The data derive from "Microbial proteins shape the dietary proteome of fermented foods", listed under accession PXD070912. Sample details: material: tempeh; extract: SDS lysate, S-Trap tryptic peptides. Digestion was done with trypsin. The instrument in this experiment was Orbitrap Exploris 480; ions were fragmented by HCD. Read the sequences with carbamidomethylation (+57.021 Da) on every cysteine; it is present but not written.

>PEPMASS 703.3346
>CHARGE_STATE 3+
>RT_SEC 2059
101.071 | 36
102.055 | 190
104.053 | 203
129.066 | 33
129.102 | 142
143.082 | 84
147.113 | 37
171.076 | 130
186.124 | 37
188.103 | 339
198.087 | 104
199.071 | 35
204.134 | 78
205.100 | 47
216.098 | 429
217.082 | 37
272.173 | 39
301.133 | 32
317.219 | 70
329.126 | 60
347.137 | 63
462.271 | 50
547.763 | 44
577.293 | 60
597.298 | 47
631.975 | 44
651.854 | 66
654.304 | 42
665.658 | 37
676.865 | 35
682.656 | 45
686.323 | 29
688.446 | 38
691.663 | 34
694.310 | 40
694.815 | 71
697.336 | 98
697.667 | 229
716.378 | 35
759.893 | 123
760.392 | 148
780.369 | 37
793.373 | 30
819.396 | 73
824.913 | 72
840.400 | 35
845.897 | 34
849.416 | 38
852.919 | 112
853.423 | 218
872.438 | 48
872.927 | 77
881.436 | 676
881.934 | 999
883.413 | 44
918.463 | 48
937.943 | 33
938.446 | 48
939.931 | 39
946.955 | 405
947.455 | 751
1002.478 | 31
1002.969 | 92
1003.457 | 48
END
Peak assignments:
881.934 → y19(2+) M+1
947.455 → y20(2+) M+1
881.436 → y19(2+)
216.098 → b2
946.955 → y20(2+)
188.103 → a2
697.667 → parent-NH3(3+)
853.423 → y18(2+) M+1
104.053 → imm. M
102.055 → imm. E
760.392 → y16(2+) M+1
129.102 → y1-H2O
759.893 → y16(2+)
852.919 → y18(2+)
198.087 → b2-H2O
697.336 → parent-H2O(3+)
204.134 → y2
872.927 → y19-NH3(2+)
317.219 → y3
651.854 → y14(2+)
347.137 → b3
329.126 → b3-H2O
938.446 → y20-NH3(2+)
872.438 → y19-H2O(2+)
147.113 → y1
217.082 → internal-ES
186.124 → y2-H2O
716.378 → y15(2+)
199.071 → b2-NH3
937.943 → y20-H2O(2+)
Sequence: NTMGGESEGGGGKEEGKSVIGK
Estimated probability: 90%
Monoisotopic mass: 2106.9852 Da
Precursor error: -1.5 ppm
Intensity explained: 78%
Bonds covered: 9 of 21
Observed mass: 2106.982 Da
Order taken from the database: N1-T2, G5-E6, G9-V19